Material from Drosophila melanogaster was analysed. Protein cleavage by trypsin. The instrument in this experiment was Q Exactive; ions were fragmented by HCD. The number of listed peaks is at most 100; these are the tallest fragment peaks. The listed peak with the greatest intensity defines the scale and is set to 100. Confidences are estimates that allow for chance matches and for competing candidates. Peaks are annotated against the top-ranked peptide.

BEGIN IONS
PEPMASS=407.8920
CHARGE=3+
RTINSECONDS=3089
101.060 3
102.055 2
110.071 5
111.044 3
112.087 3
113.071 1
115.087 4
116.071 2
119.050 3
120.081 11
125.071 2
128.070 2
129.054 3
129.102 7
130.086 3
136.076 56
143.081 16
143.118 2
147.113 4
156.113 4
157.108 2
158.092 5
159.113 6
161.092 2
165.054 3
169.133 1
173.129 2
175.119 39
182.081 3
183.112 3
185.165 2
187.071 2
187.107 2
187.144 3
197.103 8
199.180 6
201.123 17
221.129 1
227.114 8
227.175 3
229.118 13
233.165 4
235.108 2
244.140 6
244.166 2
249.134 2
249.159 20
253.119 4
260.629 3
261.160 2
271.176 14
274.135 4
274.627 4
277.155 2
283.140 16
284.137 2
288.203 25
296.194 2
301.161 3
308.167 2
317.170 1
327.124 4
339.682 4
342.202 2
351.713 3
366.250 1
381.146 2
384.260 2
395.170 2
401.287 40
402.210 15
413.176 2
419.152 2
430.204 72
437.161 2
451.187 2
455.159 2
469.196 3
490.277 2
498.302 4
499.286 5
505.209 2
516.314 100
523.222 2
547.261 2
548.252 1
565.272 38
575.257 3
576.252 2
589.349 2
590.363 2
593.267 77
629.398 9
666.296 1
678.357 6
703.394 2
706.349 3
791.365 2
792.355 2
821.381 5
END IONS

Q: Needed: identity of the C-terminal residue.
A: R, arginine.

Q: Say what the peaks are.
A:
175.119 y1
288.203 y2
401.287 y3
516.314 y4
629.398 y5
244.140 b2
301.161 b3
430.204 b4
593.267 b5
706.349 b6
821.381 b7
157.108 y1-H2O
158.092 y1-NH3
271.176 y2-NH3
384.260 y3-NH3
498.302 y4-H2O
499.286 y4-NH3
227.114 b2-NH3
284.137 b3-NH3
413.176 b4-NH3
575.257 b5-H2O
402.210 a4
565.272 a5
678.357 a6
187.071 internal GE
199.180 internal LL-CO
201.123 internal ID-CO
227.175 internal LL
229.118 internal ID
249.159 internal YI-CO
277.155 internal YI
342.202 internal IDL
102.055 Imm-E
112.087 Imm-R-NH3
136.076 Imm-Y

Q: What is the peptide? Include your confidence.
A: {"SRGEYIDLLR": "99%"}

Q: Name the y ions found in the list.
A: y1, y2, y3, y4 and y5.

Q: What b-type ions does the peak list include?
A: b2, b3, b4, b5, b6 and b7.

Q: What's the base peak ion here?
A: At m/z 516.314 the ion is y4, which denotes the last 4 residues (DLLR), charge 1+.

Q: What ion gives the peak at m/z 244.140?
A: The ion observed at m/z 244.140 is b2. It represents the first 2 residues (SR), charge 1+.